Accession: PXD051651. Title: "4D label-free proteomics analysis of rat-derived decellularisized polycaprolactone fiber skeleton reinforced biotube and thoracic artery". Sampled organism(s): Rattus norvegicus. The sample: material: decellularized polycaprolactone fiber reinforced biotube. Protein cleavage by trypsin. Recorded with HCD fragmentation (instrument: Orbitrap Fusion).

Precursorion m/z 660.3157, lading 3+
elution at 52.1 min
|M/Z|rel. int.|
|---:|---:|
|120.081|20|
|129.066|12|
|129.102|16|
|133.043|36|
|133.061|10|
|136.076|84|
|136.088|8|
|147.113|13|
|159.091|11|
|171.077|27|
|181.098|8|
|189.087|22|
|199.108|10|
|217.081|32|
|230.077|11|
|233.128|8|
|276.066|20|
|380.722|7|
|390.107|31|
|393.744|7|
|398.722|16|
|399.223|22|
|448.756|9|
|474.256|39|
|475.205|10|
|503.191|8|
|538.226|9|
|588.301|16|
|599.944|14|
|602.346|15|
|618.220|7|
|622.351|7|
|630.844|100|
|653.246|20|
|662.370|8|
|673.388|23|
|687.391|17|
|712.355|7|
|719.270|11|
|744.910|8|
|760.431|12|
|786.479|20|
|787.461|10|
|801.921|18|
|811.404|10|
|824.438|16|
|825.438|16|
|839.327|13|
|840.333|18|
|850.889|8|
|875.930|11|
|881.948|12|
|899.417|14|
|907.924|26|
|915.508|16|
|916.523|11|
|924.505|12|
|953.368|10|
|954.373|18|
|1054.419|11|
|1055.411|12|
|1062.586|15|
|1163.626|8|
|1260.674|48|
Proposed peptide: TDC[+57.0215]DNLPTFEIAKPTEK (99%)
Chemical formula: C85H135N21O31S; Calculated monoisotopic mass: 1977.9354 Da; Matched intensity: 55%; Backbone bonds with an ion: 12 of 16; Observed mass: 1977.925 Da; Residues the ladder does not order: T1-D2, D4-N5, P14-E16
Fragment matches:
120.081  F immonium
129.102  y1-H2O
133.043  C(cam) immonium
147.113  y1
181.098  int PT-H2O
189.087  a2
199.108  int PT
217.081  b2
230.077  int DN
276.066  int DC[+57.0215]
390.107  int C[+57.0215]DN
393.744  y7²⁺
474.256  y4
503.191  int C[+57.0215]DNL
588.301  int PTFEI
602.346  y5
630.844  y11²⁺
673.388  y6
687.391  y12²⁺
719.270  b6
786.479  y7
801.921  y14²⁺
881.948  y15²⁺
907.924  b16-H2O²⁺
915.508  y8
1062.586  y9
1163.626  y10
1260.674  y11
Probably co-isolated: YPIEHGIITNWDDM[+15.9949]EK [z=3] - y5 653.246, y6 839.327, y7 953.368, y8 1054.419